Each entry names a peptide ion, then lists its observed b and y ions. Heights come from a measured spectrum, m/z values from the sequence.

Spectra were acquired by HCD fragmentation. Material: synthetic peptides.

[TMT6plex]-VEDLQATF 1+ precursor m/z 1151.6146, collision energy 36
329.239 15 b1
458.281 13 b2
573.308 100 b3
686.392 23 b4
814.451 29 b5
885.488 8 b6
986.536 2 b7

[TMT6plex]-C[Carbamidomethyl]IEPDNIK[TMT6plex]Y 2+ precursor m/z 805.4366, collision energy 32
390.201 51 b1
503.285 28 b2
539.339 34 y2
632.328 90 b3
652.423 9 y3
714.900 52 b8^2+
729.380 2 b4
766.466 55 y4
844.407 55 b5
881.493 6 y5
958.450 23 b6
978.546 100 y6
1071.534 20 b7
1107.588 28 y7
1220.672 22 y8

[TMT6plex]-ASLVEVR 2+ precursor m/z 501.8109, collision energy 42
175.119 64 y1
274.187 100 y2
301.207 16 b1
388.239 29 b2
403.230 3 y3
501.323 66 b3
600.392 44 b4
615.382 3 y5
702.414 10 y6
729.434 41 b5

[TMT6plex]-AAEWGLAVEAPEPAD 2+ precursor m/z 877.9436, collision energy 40
134.045 3 y1
205.082 15 y2
301.207 14 b1
302.135 100 y3
372.244 16 b2
501.287 45 b3
528.230 4 y5
599.267 1 y6
687.366 16 b4
744.388 72 b5
857.472 51 b6
928.509 54 b7
1027.577 15 b8
1156.620 14 b9
1227.657 3 b10

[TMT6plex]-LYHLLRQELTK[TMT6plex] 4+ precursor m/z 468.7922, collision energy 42
239.165 1 y2^2+
322.192 29 b3^2+
342.553 3 b6^3+
343.254 97 b1
376.276 48 y1
378.734 9 b4^2+
385.240 3 b7^3+
428.254 6 b8^3+
435.276 3 b5^2+
456.284 1 y9^3+
477.323 58 y2
502.309 7 y6^2+
506.318 100 b2
513.327 13 b6^2+
558.851 33 y7^2+
577.356 7 b7^2+
590.407 10 y3
615.393 47 y8^2+
641.877 15 b8^2+
643.377 22 b3
683.922 4 y9^2+
698.419 2 b9^2+
719.450 4 y4
756.461 4 b4
765.454 1 y10^2+
847.509 5 y5
869.545 2 b5

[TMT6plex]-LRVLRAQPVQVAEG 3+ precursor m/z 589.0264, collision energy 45
205.082 6 y2
250.181 6 b2^2+
276.119 3 y3
343.254 7 b1
434.308 13 b5^2+
469.827 19 b6^2+
499.355 7 b2
533.856 30 b7^2+
582.382 28 b8^2+
631.917 90 b9^2+
695.946 100 b10^2+
745.480 9 b11^2+